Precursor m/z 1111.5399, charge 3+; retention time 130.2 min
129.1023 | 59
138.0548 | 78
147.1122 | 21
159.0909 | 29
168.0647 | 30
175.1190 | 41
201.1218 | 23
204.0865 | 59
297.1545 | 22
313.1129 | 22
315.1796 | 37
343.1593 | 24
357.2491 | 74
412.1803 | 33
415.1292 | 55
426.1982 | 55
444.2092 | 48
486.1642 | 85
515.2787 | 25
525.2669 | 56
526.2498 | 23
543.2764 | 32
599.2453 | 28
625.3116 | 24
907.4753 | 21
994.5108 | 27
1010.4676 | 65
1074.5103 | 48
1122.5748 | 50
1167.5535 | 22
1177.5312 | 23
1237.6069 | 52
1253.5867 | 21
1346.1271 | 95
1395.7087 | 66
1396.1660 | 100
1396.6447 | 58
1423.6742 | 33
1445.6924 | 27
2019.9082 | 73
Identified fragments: 175.1190 [y1 +R], 907.4753 [y7], 994.5108 [y8 +S], 1122.5748 [y9 +Q], 1237.6069 [y10 +D], 1423.6742 [y11 +W], 2019.9082 [y17], 1010.4676 [y17(2+)], 1074.5103 [y18(2+) +K], 1167.5535 [y19(2+) +W], 1253.5867 [y21(2+) +TA], 1346.1271 [y23(2+) +GQ], 343.1593 [b3 +LDN], 444.2092 [b4 +T], 543.2764 [b5 +V], 426.1982 [b4-H2O], 525.2669 [b5-H2O], 526.2498 [b5-NH3], 625.3116 [b6-NH3], 201.1218 [a2], 515.2787 [a5], 315.1796 [int WK], 159.0909 [imm. W]
Peptide: LDNTVVGQTAWKPC[Carbamidomethyl]GPNAWDQSFTLELER
Certainty: high, 99%
Alternative assignments: none
Molecular formula: C147H222N40O47S | Organism: Mus musculus | Measured neutral mass: 3331.598 Da

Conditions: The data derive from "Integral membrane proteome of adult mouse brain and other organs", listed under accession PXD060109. The specimen is from Mus musculus. The sample: genotype: wild type; material: spleen; extract: integral membrane fraction (carbonate-extracted); time: adult. Digestion of the proteins employed trypsin.